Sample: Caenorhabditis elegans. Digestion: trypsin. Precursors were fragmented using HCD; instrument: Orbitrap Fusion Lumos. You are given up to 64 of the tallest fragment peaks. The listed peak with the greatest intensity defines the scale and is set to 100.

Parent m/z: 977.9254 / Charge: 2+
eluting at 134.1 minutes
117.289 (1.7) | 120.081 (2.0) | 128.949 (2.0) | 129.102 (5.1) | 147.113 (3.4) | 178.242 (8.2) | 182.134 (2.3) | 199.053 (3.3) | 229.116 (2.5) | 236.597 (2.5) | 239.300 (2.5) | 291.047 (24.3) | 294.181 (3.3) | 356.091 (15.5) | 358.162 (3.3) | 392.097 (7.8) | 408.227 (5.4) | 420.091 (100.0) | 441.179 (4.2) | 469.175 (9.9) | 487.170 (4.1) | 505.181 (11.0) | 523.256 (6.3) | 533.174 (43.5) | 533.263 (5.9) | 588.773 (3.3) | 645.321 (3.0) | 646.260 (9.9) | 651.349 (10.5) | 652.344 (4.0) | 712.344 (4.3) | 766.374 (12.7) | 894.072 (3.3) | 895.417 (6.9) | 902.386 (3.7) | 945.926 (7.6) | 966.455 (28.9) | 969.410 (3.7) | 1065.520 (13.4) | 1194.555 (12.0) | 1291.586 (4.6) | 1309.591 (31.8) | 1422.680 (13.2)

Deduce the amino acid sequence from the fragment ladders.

The precursor appears at m/z 977.9254 with charge 2+; its neutral mass is 1953.836 Da.

y series, reading in from the C-terminus, initial value water plus a proton (19.018):
y1 147.113: +128.095 = K
y2 294.181: +147.068 = F
y3 408.227: +114.046 = N
y4 523.256: +115.029 = D
y5 651.349: +128.093 = K
y6 766.374: +115.025 = D
y7 895.417: +129.043 = E
y8 966.455: +71.038 = A
y9 1065.520: +99.065 = V
y10 1194.555: +129.035 = E
y11 1309.591: +115.036 = D
y12 1422.680: +113.089 = L/I
The whole peptide (MH+) lies 532.16 above the last y ion, matching residues left unassigned

b ions, from the N-terminus, starting at a proton (1.007):
b ion 291.047: +290.040 = residues left unassigned
b ion 420.091: +129.044 = E
b ion 533.174: +113.083 = L/I
b ion 646.260: +113.086 = L/I

From these steps alone: <gap 290.040>ELLDEVAEDKDNFK. Any L could be I.

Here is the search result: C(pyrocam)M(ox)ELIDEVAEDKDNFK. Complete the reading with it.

Gap 290.040 -> C(pyrocam)M(ox) (290.039)
Peptide mass: 1953.834 Da (calculated).

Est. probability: 0.90
Explained peaks:
420.091 → b3
533.174 → b4
1309.591 → y11
966.455 → y8
291.047 → b2
356.091 → b3-64
1065.520 → y9
1422.680 → y12
766.374 → y6
1194.555 → y10
505.181 → a4
651.349 → y5
469.175 → b4-64
646.260 → b5
392.097 → a3
945.926 → p-64^2+
895.417 → y7
523.256 → y4
533.263 → y9^2+
408.227 → y3
129.102 → y1-18
1291.586 → y11-18
969.410 → p-17^2+
147.113 → y1
588.773 → y10-18^2+
294.181 → y2
358.162 → int. IDE
120.081 → F immonium